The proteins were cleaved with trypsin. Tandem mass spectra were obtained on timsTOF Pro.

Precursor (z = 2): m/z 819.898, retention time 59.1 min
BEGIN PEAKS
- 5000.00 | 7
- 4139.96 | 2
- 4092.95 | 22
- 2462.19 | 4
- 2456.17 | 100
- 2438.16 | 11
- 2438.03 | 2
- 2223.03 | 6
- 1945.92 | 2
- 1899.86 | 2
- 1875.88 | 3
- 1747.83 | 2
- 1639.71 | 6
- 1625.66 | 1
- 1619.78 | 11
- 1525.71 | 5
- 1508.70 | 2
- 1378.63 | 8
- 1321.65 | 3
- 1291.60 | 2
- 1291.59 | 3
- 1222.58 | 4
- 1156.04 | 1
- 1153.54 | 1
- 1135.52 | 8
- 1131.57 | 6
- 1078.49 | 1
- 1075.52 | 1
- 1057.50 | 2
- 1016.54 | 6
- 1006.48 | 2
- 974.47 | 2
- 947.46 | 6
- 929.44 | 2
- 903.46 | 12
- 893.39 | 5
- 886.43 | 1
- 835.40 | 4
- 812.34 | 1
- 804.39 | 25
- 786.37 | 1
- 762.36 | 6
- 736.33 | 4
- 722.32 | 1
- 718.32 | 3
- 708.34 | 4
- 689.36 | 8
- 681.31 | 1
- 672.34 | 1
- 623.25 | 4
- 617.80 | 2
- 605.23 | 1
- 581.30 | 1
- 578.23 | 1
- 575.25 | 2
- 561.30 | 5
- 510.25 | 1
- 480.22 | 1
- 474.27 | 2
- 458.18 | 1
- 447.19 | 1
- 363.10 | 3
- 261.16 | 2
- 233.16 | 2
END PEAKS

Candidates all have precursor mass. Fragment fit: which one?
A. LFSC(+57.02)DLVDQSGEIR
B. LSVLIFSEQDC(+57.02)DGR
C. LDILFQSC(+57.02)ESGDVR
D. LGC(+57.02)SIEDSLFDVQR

Choose A, LFSC(+57.02)DLVDQSGEIR.

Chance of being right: 0.99
Peak assignments: 233.16 [a2] | 261.16 [b2] | 363.10 [int. SC(+57.02)D] | 474.27 [y4] | 561.30 [y5] | 605.23 [b5-H2O] | 623.25 [b5] | 672.34 [y6-NH3] | 681.31 [y12-NH3^2] | 689.36 [y6] | 708.34 [a6] | 718.32 [b6-H2O] | 736.33 [b6] | 786.37 [y7-H2O] | 804.39 [y7] | 835.40 [b7] | 886.43 [y8-NH3] | 903.46 [y8] | 1016.54 [y9] | 1078.49 [b9] | 1131.57 [y10] | 1291.59 [y11] | 1378.63 [y12] | 1525.71 [y13]